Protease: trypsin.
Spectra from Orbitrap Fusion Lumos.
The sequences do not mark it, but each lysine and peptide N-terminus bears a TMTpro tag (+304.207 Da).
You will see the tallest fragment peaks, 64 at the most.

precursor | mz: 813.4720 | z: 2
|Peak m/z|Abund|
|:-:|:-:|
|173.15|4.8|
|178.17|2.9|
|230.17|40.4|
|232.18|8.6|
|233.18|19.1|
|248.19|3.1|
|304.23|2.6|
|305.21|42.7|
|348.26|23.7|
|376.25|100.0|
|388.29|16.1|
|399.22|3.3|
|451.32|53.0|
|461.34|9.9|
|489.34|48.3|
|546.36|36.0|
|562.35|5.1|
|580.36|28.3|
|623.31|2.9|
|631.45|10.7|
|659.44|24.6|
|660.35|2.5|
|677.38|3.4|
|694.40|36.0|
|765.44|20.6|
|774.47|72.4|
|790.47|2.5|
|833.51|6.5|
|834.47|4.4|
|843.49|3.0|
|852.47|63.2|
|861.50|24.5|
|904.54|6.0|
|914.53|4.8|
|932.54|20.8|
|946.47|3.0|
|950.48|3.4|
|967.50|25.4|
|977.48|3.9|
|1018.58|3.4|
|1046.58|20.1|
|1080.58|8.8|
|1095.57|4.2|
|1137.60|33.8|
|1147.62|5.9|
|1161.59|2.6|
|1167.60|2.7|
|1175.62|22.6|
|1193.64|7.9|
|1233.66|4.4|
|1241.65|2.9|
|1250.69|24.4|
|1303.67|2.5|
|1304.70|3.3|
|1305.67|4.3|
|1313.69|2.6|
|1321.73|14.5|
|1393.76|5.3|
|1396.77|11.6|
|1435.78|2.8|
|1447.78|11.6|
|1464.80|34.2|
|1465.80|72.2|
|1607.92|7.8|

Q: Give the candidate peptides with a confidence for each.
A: ALGLDSANEK, probability 99%

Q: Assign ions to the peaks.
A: {"376.25": "b1", "774.47": "b5", "852.47": "y5", "451.32": "y1", "489.34": "b2", "305.21": "whole tag", "546.36": "b3", "694.40": "y3", "1137.60": "y8", "580.36": "y2", "967.50": "y6", "659.44": "b4", "861.50": "b6", "1250.69": "y9", "348.26": "a1", "1175.62": "b9", "932.54": "b7", "765.44": "y4", "1046.58": "b8", "631.45": "a4", "461.34": "a2", "1080.58": "y7", "833.51": "a6", "904.54": "a7", "1147.62": "a9", "562.35": "y2-H2O", "914.53": "b7-H2O", "834.47": "y5-H2O", "1233.66": "y9-NH3", "1018.58": "a8", "950.48": "y6-NH3", "677.38": "y3-NH3", "399.22": "internal-LGLD", "843.49": "b6-H2O"}

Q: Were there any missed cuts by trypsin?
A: None present.

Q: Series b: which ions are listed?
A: b1, b2, b3, b4, b5, b6, b7, b8 and b9.

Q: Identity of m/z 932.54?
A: At m/z 932.54: b7, corresponding to the first 7 residues (ALGLDSA), charge 1+.

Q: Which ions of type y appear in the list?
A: y1, y2, y3, y4, y5, y6, y7, y8 and y9.